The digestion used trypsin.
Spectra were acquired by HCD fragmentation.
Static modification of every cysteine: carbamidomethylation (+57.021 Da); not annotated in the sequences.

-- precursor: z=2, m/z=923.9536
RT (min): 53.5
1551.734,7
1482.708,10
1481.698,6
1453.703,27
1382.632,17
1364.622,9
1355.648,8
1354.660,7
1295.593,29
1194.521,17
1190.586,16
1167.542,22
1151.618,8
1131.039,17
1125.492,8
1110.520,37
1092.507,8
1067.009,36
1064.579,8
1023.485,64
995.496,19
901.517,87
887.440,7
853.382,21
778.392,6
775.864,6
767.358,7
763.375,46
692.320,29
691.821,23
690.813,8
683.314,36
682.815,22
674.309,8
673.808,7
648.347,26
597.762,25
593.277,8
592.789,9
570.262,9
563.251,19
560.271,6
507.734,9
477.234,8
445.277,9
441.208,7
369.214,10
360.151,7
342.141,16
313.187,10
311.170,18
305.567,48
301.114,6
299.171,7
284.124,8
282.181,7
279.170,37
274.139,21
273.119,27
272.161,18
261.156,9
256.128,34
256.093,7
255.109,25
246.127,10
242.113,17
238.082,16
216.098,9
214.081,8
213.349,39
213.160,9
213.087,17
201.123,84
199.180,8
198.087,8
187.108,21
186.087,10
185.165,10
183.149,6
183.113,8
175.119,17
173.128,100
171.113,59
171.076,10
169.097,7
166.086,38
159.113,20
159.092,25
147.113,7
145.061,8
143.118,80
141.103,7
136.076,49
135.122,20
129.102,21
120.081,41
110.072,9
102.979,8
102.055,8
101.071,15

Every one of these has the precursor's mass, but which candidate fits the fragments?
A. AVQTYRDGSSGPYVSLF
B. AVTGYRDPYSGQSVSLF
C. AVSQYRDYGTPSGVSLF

Answer: B
In terms of matched b and y ions, the counts are 7 for A, 14 for B and 6 for C.

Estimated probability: 0.99
Matched peaks:
101.07 → imm(Q)
120.08 → imm(F)
136.08 → imm(Y)
143.12 → a2
166.09 → y1
171.11 → b2
255.11 → internal SGQ-H2O
256.13 → internal SVS-H2O
272.16 → b3
273.12 → internal SGQ
274.14 → internal SVS
279.17 → y2
311.17 → b4-H2O
360.15 → internal SGQS
648.35 → b6
682.82 → b13-H2O++
683.31 → b13-H2O++ M+1
691.82 → b13++
692.32 → b13++ M+1
763.38 → b7
775.86 → b15-H2O++
995.50 → a9
1023.49 → b9
1092.51 → b10-H2O
1110.52 → b10
1167.54 → b11
1295.59 → b12
1355.65 → y12
1364.62 → b13-H2O
1382.63 → b13
1453.70 → a14
1481.70 → b14
1482.71 → b14 M+1